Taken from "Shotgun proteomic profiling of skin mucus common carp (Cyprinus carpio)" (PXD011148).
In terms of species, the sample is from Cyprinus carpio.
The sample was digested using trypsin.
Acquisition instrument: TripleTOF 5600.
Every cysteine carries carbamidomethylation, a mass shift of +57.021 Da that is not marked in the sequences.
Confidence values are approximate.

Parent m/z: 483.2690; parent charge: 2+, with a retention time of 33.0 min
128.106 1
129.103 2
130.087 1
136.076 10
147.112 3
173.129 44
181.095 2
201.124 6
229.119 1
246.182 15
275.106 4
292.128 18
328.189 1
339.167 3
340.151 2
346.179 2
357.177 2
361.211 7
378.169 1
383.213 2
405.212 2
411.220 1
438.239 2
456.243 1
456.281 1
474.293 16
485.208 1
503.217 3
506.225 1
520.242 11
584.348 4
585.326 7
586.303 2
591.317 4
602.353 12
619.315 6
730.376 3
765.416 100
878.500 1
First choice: SIYQLDVK
How sure: 99%
PTMs: none
Calculated monoisotopic mass: 964.5229 Da
Explained intensity: 88%
Bond coverage: 7 of 7
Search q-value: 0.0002
Ion assignments: {"y1-H2O": 129.103, "y1-NH3": 130.087, "Imm-Y": 136.076, "y1": 147.112, "a2": 173.129, "b2": 201.124, "int(LD)": 229.119, "y2": 246.182, "int(YQ)": 292.128, "int(LDV)": 328.189, "b3-H2O": 346.179, "int(QLD)": 357.177, "y3": 361.211, "y6(2+)": 383.213, "int(IYQ)": 405.212, "y4-H2O": 456.281, "y4": 474.293, "int(YQLD)": 520.242, "y5-H2O": 584.348, "y5-NH3": 585.326, "y5": 602.353, "y6": 765.416, "y7": 878.500}